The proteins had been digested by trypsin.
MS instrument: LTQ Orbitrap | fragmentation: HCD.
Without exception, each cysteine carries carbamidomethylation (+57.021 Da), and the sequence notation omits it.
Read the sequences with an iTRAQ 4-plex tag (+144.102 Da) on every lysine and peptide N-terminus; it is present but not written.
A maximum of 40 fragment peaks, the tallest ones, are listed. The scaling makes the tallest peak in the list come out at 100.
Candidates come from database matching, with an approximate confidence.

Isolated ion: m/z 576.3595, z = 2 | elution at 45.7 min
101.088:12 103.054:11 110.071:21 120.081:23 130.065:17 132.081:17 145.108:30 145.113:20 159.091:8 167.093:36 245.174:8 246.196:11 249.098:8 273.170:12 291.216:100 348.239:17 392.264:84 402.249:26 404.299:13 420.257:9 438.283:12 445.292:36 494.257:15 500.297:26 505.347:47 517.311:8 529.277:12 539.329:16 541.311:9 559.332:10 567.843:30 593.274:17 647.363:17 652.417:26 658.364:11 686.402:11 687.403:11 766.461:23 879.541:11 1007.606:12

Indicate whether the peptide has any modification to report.
None to report.

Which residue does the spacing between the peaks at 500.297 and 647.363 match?
Subtraction gives 147.066, which matches the residue mass of phenylalanine (F) (147.068).

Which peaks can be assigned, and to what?
* 120.08 = imm F
* 245.17 = a1+
* 273.17 = b1+
* 291.22 = y1+
* 392.26 = y2+
* 500.30 = b3+
* 505.35 = y3+
* 567.84 = precursor-NH3++
* 647.36 = b4+
* 652.42 = y4+
* 766.46 = y5+
* 879.54 = y6+

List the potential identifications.
QLNFLTK
Estimated confidence: probable, 90%
Close rivals: none

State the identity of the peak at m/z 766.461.
At m/z 766.461: y5+, corresponding to the last 5 residues (NFLTK), charge 1+.

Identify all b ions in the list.
b1, b3 and b4.